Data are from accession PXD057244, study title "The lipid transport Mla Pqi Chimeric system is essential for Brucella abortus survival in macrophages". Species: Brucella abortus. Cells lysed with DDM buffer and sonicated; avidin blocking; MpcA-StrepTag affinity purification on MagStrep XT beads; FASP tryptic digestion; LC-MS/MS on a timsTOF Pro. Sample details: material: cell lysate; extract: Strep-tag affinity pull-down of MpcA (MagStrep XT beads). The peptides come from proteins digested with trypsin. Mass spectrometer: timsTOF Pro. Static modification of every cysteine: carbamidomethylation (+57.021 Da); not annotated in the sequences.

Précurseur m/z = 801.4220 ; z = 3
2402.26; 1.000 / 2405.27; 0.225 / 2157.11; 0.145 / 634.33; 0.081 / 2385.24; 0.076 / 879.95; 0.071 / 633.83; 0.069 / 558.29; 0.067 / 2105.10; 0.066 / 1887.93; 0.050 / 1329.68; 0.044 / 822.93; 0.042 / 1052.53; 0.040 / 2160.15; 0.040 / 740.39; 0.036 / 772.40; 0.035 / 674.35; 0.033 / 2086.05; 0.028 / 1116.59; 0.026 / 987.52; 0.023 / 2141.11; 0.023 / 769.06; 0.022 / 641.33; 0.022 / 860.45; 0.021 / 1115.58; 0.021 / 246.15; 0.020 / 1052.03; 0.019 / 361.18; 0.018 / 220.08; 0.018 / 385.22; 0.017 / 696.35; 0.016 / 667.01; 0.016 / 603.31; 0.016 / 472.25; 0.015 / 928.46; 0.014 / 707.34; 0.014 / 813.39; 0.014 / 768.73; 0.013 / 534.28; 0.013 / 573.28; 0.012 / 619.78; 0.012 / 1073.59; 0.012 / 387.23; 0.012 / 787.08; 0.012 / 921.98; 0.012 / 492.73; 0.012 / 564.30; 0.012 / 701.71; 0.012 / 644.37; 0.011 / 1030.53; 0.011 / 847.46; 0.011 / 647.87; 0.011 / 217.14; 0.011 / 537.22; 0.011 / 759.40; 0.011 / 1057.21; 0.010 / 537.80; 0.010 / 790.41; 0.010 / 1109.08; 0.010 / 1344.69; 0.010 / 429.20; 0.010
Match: VSISKENTTIVDGAGQKAEIDAR
How sure: 99%
Lower-ranked matches: n/a
Formula: C100H172N30O38
Precursor mass error: -0.3 ppm
Explained intensity: 65%
Backbone bonds with an ion: 13 of 22
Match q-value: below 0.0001
Source protein: Chaperonin GroEL (groEL, P0CB35)
Residues: 323-345
Species: Brucella abortus
Measured neutral mass: 2401.244 Da
Order taken from the database: V1-I3, T9-I10, V11-D12, G15-K17, E19-D21, A22-R23
Assigned peaks: [(246.15, "y(2)"), (603.31, "y(5)"), (674.35, "y(6)"), (987.52, "y(9)"), (1115.58, "y(11)"), (558.29, "y(11)++"), (1329.68, "y(13)"), (772.40, "y(15)++"), (822.93, "y(16)++"), (879.95, "y(17)++"), (1887.93, "y(18)"), (1052.03, "y(20)++"), (387.23, "b(4)"), (644.37, "b(6)"), (1073.59, "b(10)"), (1344.69, "b(13)"), (2157.11, "b(21)"), (2086.05, "y(20)-NH3"), (740.39, "b(7)-H2O"), (472.25, "b(9)-NH3++"), (2402.26, "precursor"), (385.22, "internal AGQK"), (429.20, "internal AEID"), (1052.53, "y(20)++ iso1"), (1116.59, "y(11) iso1")]